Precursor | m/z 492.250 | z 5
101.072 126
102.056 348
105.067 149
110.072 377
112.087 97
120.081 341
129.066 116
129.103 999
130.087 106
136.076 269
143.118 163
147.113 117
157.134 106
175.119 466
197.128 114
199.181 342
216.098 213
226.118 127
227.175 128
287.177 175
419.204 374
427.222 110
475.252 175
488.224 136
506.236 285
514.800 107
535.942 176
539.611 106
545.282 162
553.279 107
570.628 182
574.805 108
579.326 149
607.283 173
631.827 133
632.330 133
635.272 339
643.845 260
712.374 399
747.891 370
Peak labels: [(101.072, "immonium Q"), (102.056, "immonium E"), (110.072, "immonium H"), (112.087, "immonium R-NH3"), (120.081, "immonium F"), (175.119, "y1"), (216.098, "SQ internal"), (419.204, "b3"), (475.252, "y11+++"), (488.224, "b4-H2O"), (506.236, "b4"), (514.800, "y8++"), (570.628, "y14+++"), (579.326, "y9++"), (643.845, "y10++"), (712.374, "y11++"), (747.891, "y12++")]
Putative peptide: RFDSELSQAHEEAQREKLQR
Match probability: 99%
Modified residues: none
Elemental formula: C102H165N35O36
Monoisotopic mass: 2456.2156 Da
Share of listed intensity explained: 50%
Protein match: Unconventional myosin-XVIIIa (MYO18A, Q92614)
Species: Homo sapiens
Neutral mass: 2456.214 Da

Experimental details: The biological material was derived from Homo sapiens. Conditions of this sample: material: peripheral blood mononuclear cells; treatment: inflammatory stimulation; extract: cytoplasmic protein fraction; method: Q Exactive, shotgun LC-MS/MS. The peptides come from proteins digested with trypsin. Fragmentation type: HCD.